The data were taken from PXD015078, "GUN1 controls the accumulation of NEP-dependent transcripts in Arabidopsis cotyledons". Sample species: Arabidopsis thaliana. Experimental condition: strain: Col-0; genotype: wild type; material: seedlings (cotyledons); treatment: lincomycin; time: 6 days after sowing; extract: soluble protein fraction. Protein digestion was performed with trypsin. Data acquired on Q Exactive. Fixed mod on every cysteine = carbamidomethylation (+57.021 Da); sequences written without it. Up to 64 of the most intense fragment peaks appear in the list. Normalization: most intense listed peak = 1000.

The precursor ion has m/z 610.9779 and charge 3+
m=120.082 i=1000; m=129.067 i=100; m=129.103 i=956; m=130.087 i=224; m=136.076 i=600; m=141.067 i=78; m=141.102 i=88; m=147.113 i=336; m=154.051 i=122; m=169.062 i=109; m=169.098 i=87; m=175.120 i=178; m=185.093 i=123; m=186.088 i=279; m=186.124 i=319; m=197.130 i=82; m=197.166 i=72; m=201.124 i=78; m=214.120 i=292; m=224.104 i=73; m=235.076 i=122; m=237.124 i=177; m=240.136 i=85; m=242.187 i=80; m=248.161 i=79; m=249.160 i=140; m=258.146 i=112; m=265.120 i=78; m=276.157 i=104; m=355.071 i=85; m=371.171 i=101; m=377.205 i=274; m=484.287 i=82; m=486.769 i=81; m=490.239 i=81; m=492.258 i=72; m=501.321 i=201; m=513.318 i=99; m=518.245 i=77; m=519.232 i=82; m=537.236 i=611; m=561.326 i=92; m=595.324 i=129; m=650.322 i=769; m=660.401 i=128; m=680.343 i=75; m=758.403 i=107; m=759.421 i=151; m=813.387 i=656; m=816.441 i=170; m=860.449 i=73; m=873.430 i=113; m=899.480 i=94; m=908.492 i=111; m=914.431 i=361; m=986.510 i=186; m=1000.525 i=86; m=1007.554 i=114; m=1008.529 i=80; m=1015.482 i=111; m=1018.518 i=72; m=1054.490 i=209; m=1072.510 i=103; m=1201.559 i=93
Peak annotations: y_1 at 147.113; y_2 at 276.157; y_3 at 377.205; y_4 at 537.236; y_5 at 650.322; y_6 at 813.387; y_7 at 914.431; y_8 at 1015.482; y_9 at 1072.510; b_2 at 242.187; b_5 at 484.287; b_7 at 759.421; b_8 at 816.441; y_1-H2O at 129.103; y_1-NH3 at 130.087; y_2-H2O at 258.146; y_4-H2O at 519.232; y_9-H2O at 1054.490; y_10-H2O at 1201.559; b_3-H2O^2 at 141.102; b_6-NH3 at 595.324; b_9-H2O at 899.480; b_10-H2O at 1000.525; int(GQ) at 186.088; int(TY-CO) at 237.124; int(TY) at 265.120; int(GQGQ) at 371.171; immonium F at 120.082; immonium Y at 136.076
First choice: KLGQGQFGTTYLCTEK
Match confidence: near certain
Elemental formula: C80H127N21O26S | Monoisotopic mass: 1829.8982 Da | Error: +7.5 ppm | Bonds covered: 11 of 15 | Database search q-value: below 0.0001 | Order not shown by the fragments: K1-L2, G3-G5, Q6-F7